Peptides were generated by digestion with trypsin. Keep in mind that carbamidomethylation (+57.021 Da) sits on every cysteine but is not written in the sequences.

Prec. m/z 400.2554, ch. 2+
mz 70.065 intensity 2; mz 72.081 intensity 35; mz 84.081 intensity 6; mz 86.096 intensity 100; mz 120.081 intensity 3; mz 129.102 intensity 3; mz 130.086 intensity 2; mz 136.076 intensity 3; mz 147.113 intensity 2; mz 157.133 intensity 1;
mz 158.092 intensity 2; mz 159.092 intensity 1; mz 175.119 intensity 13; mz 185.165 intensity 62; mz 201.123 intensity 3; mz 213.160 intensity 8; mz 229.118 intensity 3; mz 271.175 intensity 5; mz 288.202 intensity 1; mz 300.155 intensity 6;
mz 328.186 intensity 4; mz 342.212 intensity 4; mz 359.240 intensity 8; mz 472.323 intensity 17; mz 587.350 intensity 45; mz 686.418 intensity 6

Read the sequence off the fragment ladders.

Neutral precursor mass: 798.496 Da, from m/z 400.2554 at charge 2+.

y ladder from the C-terminus, baseline water + proton = 19.018:
y1 175.119: +156.101 = R
y2 288.202: +113.083 = L/I
y3 359.240: +71.038 = A
y4 472.323: +113.083 = L/I
y5 587.350: +115.027 = D
y6 686.418: +99.068 = V
Delta (MH+ - last y): 113.09 = L/I

We read the b series from the N-terminus, starting from a proton (1.007):
b2 213.160: +212.153 = a gap that may be L/I + V (this step gives no order)
b3 328.186: +115.026 = D

The sequence assigned to this spectrum is LVDIAIR, and its computed mass is 798.496 Da. The ladders do not distinguish L from I.

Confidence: very strong
Ions assigned: 72.081 imm(V), 86.096 imm(L/I), 158.092 y1-NH3, 175.119 y1, 185.165 a2, 201.123 int(DI-CO), 213.160 b2, 229.118 int(DI), 271.175 y2-NH3, 288.202 y2, 300.155 int(DIA), 328.186 b3, 342.212 y3-NH3, 359.240 y3, 472.323 y4, 587.350 y5, 686.418 y6